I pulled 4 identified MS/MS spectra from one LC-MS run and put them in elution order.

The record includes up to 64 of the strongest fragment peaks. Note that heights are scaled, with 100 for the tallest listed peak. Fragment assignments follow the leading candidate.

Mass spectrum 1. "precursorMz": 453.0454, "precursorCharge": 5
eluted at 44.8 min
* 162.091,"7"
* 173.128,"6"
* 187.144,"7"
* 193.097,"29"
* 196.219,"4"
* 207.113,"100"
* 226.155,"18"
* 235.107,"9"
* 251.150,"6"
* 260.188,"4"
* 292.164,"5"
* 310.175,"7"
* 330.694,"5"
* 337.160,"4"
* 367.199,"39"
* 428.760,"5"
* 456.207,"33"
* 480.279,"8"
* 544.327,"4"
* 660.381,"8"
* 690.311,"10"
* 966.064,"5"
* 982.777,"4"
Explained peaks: 310.175 y_2 +YK; 367.199 y_3 +G; 480.279 y_4 +L; 235.107 b_2 +SF; 690.311 b_6; 292.164 y_2-H2O; 207.113 a_2; 226.155 int. PK; 251.150 int. IH; 456.207 int. PKDD; 660.381 int. PSKPIH
Call: SFPKDDPSKPIHLTAFLGYK [90%]
Monoisotopic mass: 2260.1892 Da

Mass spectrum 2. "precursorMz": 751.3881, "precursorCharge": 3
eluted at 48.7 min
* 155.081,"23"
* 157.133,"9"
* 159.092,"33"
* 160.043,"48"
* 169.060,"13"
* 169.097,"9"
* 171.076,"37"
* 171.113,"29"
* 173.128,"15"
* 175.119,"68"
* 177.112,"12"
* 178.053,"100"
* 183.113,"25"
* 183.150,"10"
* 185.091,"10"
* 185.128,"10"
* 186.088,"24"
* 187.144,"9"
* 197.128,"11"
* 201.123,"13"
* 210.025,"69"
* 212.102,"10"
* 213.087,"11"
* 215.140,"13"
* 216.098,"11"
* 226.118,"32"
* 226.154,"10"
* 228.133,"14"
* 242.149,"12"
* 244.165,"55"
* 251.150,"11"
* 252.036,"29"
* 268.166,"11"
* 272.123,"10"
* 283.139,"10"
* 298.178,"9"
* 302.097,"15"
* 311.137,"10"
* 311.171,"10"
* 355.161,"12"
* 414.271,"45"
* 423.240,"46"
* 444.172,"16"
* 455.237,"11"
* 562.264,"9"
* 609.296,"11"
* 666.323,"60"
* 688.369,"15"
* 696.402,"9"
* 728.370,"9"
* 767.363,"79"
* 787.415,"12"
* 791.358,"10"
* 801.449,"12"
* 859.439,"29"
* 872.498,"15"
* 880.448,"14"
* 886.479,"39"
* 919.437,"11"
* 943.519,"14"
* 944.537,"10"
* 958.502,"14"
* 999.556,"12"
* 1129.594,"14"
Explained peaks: 175.119 y_1 +R; 423.240 y_3 +TF; 609.296 y_5 +AD; 666.323 y_6 +G; 767.363 y_7 +T; 880.448 y_8 +L; 787.415 b_7; 886.479 b_8 +V; 999.556 b_9 +I; 169.097 b_2-NH3; 228.133 int. IGG
Call: KGITNLC(cam)VIGGDGSLTGADTFR [90%]
Monoisotopic mass: 2251.1267 Da

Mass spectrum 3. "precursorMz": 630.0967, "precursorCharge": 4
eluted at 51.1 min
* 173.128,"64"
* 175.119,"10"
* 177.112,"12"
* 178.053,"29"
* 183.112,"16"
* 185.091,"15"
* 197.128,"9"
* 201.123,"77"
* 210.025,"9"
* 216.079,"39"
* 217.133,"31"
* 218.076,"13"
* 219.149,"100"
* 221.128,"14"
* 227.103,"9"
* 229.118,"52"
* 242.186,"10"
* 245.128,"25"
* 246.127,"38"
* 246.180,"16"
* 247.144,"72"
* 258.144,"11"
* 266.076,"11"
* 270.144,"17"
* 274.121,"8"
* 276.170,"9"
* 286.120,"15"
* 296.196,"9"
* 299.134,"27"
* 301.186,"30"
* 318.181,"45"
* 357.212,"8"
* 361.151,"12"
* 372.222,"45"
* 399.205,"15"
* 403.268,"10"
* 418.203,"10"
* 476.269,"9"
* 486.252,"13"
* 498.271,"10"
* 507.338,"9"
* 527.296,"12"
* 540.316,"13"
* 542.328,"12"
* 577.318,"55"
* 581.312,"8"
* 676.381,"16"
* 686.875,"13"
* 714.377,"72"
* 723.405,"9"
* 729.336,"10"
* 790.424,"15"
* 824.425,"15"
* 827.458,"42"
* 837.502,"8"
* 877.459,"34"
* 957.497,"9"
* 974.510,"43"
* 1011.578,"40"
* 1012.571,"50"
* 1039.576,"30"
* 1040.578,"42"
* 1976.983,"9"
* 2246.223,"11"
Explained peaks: 246.180 y_2 +VK; 476.269 y_4 +TE; 577.318 y_5 +T; 676.381 y_6 +V; 790.424 y_7 +N; 877.459 y_8 +S; 974.510 y_9 +P; 229.118 b_2 +VE; 486.252 b_5 +TGV; 357.212 y_3-H2O; 201.123 a_2; 258.144 int. TGV; 286.120 int. PGM; 299.134 int. PSN; 399.205 int. PGMI; 498.271 int. PGMIV
Call: VETGVLKPGMIVTFAPSNVTTEVK [90%]
Monoisotopic mass: 2516.3560 Da

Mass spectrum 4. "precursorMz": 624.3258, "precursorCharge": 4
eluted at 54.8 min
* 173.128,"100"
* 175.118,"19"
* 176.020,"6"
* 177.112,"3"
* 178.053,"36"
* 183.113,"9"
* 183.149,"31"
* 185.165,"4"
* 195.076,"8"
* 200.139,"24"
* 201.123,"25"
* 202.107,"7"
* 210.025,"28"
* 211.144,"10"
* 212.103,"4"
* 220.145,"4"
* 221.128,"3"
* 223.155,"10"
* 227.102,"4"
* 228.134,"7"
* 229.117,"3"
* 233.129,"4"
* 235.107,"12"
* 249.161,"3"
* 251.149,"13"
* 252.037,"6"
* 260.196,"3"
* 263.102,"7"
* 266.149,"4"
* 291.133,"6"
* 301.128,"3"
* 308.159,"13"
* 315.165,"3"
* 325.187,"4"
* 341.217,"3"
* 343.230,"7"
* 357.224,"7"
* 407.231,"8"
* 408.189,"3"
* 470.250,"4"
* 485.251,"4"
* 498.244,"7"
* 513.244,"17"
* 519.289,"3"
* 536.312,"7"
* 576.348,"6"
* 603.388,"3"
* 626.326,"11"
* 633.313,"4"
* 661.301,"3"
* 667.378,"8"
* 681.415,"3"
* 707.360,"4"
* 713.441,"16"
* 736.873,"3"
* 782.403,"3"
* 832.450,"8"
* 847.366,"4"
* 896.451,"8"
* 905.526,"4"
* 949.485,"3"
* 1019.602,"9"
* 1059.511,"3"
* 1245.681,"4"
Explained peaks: 260.196 y_2 +LK; 407.231 y_3 +M(ox); 667.378 y_5 +FI; 782.403 y_6 +D; 896.451 y_7 +N; 736.873 y_12^2+; 201.123 b_2 +SI; 315.165 b_3 +N; 343.230 y_3-CH4SO; 603.388 y_5-CH4SO; 832.450 y_7-CH4SO; 1245.681 y_11-CH4SO; 183.113 b_2-H2O; 173.128 a_2; 228.134 int. LGG; 325.187 int. INP
Call: SINPLGGFVHYGEVKNDFIM(ox)LK [90%]
Monoisotopic mass: 2493.2726 Da

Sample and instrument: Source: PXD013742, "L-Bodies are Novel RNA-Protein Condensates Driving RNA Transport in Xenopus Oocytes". Sample source (organism): Xenopus laevis. The study isolates L-bodies, RNA-protein condensates involved in RNA localization in Xenopus oocytes, and characterizes their proteome. Cross-linked stage II oocyte lysate was separated by size-exclusion chromatography, and void-volume fraction pools were immunoprecipitated with antibodies against an hnRNP protein or Staufen, or with control IgG, for LC-MS/MS. Conditions of this sample: material: oocyte lysate, cross-linked, size-exclusion void-volume fractions; time: stage II oocyte; treatment: control IgG immunoprecipitation. The proteins were cleaved with trypsin. MS instrument: Q Exactive.